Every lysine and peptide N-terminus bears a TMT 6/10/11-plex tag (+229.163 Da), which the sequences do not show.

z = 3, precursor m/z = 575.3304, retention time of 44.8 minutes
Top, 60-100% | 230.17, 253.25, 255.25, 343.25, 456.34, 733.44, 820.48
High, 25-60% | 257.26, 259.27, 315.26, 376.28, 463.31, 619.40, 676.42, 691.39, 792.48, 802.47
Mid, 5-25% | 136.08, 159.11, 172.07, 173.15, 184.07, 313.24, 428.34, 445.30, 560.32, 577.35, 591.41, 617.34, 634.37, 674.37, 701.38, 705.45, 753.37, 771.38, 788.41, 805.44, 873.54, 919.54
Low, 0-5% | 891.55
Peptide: IIYGGSVNGGNSK 0.99
Mods: only the fixed ones
Monoisotopic mass: 1722.9670 Da
Error: +1.4 ppm
Intensity explained: 77%
Protein match: Triose-phosphate isomerase (KIW84_057850, A0A9D5ANH2)
Position in protein: 207-219
Organism: Pisum sativum
Explained peaks: 456.34: b2 | 230.17: intact tag | 343.25: b1 | 733.44: b5 | 820.48: b6 | 463.31: y2 | 802.47: b6-H2O | 619.40: b3 | 376.28: y1 | 676.42: b4 | 792.48: a6 | 315.26: a1 | 691.39: y5 | 136.08: imm. Y | 577.35: y3 | 805.44: y6 | 634.37: y4 | 560.32: y3-NH3 | 788.41: y6-NH3 | 172.07: internal NG | 428.34: a2 | 591.41: a3 | 445.30: y2-H2O | 674.37: y5-NH3 | 705.45: a5 | 617.34: y4-NH3 | 919.54: b7 | 891.55: a7

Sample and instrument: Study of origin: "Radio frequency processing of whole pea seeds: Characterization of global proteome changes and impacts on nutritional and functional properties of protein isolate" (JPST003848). The sample was obtained from Lathyrus oleraceus subsp. oleraceus. Yellow pea seeds were treated with radio frequency processing and the protein isolate was analysed by TMT-labelled global proteomics. Runs are fractions of two TMT plexes; the mixed conditions are labelled within each run. Recorded for this sample: material: seed protein isolate. For digestion, trypsin was used. Run on Q Exactive.